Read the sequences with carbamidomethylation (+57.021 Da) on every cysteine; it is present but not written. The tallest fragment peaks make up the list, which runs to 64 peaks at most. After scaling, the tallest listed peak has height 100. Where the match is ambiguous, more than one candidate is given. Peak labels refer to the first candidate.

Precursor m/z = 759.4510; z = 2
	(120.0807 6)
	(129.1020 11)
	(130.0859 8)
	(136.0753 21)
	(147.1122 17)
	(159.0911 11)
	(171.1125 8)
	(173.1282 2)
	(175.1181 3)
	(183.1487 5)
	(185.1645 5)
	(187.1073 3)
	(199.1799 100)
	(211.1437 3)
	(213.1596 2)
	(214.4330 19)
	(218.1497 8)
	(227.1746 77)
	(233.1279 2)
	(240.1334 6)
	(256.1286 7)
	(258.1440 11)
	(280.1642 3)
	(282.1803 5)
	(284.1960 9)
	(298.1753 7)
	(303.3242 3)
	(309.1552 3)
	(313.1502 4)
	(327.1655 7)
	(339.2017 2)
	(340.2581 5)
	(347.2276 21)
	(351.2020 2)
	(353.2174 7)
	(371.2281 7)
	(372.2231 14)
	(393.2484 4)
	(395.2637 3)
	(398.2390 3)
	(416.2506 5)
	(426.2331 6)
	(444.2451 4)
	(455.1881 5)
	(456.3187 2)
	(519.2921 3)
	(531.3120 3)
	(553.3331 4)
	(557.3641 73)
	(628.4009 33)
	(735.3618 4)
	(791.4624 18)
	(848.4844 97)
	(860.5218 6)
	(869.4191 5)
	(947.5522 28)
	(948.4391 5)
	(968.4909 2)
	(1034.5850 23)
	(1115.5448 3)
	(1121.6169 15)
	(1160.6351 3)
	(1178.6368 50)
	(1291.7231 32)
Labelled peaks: 147.1122 (y1 +K), 347.2276 (y3 +SI), 557.3641 (y5 +PI), 628.4009 (y6 +A), 791.4624 (y7 +Y), 848.4844 (y8 +G), 947.5522 (y9 +V), 1034.5850 (y10 +S), 1121.6169 (y11 +S), 1178.6368 (y12 +G), 1291.7231 (y13 +L), 227.1746 (b2 +LI), 340.2581 (b3 +L), 129.1020 (y1-H2O), 130.0859 (y1-NH3), 1160.6351 (y12-H2O), 553.3331 (b6-H2O), 199.1799 (a2), 171.1125 (int. LG), 183.1487 (int. PI-CO), 187.1073 (int. SV), 211.1437 (int. PI), 240.1334 (int. LGS-H2O), 258.1440 (int. LGS), 280.1642 (int. PIS-H2O), 282.1803 (int. API), 284.1960 (int. ILG), 298.1753 (int. PIS), 371.2281 (int. ILGS), 136.0753 (Y immonium)
Putative peptide: LILGSSVGYAPISIK
Reliability: very strong
Modified residues: none
Molecular formula: C71H120N16O20
Monoisotopic mass: 1516.8865 Da
Matched intensity: 80%
Bonds covered: 11 of 14
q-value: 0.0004
Measured neutral mass: 1516.887 Da
Residues whose order the peaks leave open: P11-I12, S13-I14

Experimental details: Experimental condition: organism: microbial mat metagenome (Epsilon- and Gammaproteobacteria); material: filamentous microbial biofilm; setting: shallow-water marine gas vent, about 3 m depth; extract: total protein, Laemmli buffer and urea, in-gel trypsin digest; method: label-free nanoLC-MS/MS, C18, Q Exactive HF, data-dependent acquisition. For digestion, trypsin was used.